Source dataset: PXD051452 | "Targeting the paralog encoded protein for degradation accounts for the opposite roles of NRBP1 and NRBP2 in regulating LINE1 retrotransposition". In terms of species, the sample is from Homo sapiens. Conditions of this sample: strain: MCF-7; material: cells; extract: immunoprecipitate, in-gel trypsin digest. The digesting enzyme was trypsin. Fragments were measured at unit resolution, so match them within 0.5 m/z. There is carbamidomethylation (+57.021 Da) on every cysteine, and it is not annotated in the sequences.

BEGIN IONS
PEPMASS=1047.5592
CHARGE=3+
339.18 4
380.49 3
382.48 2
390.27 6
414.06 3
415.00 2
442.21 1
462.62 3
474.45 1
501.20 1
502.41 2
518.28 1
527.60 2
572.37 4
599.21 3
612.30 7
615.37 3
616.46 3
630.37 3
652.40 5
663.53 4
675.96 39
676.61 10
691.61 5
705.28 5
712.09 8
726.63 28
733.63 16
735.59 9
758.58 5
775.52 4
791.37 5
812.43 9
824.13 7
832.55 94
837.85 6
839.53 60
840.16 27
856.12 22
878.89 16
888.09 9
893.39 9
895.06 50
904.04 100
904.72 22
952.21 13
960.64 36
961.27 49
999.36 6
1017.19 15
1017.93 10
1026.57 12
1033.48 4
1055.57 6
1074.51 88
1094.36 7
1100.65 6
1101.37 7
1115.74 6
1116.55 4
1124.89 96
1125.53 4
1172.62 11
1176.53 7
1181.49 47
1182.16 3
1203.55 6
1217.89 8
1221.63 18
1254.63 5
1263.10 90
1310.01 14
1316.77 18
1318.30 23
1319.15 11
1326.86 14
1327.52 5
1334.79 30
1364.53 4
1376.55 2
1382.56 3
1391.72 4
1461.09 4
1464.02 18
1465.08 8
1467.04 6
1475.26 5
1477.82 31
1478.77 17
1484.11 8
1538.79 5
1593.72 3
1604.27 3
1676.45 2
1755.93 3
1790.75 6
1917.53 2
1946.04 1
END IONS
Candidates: no peptide assigned
Neutral mass: 3139.656 Da